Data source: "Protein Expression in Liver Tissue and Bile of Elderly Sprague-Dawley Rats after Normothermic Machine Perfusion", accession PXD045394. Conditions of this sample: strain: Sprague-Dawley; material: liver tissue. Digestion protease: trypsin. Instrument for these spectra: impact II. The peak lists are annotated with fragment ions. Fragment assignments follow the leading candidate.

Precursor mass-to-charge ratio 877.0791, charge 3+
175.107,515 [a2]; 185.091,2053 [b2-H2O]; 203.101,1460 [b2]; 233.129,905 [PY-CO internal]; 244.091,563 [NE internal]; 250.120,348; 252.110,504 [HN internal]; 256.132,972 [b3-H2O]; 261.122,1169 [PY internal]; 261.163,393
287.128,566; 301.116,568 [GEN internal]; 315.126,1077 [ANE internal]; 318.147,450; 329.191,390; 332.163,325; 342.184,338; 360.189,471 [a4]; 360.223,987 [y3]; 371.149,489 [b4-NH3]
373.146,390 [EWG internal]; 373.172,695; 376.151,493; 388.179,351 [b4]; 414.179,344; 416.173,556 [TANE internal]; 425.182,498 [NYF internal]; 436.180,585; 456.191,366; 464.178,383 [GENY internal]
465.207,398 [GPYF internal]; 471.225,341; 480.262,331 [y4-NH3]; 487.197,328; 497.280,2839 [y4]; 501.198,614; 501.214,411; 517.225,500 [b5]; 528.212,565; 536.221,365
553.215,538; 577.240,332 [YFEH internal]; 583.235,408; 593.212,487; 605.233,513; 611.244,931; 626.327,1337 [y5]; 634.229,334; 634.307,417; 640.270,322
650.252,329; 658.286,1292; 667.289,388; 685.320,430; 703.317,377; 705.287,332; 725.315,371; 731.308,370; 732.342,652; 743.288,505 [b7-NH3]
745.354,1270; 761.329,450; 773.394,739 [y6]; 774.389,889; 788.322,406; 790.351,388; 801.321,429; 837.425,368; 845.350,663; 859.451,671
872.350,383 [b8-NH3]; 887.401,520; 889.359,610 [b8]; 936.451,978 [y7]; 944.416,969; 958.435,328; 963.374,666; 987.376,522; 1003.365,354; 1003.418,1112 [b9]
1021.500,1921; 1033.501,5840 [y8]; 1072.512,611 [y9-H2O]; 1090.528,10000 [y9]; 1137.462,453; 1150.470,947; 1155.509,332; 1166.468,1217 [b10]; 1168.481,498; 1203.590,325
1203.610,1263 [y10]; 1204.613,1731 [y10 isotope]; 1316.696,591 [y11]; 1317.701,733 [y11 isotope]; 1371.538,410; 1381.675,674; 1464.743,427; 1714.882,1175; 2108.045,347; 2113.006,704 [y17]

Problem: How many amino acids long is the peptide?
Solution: Residue count: 22.

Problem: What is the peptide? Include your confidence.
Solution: TTANEWGENYFLIGPYFEHNVK (99%)

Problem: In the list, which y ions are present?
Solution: y3, y4, y5, y6, y7, y8, y9, y10, y11 and y17.

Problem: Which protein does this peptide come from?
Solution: Glycogen [starch] synthase, liver (Gys2, P17625), residues 54 to 75.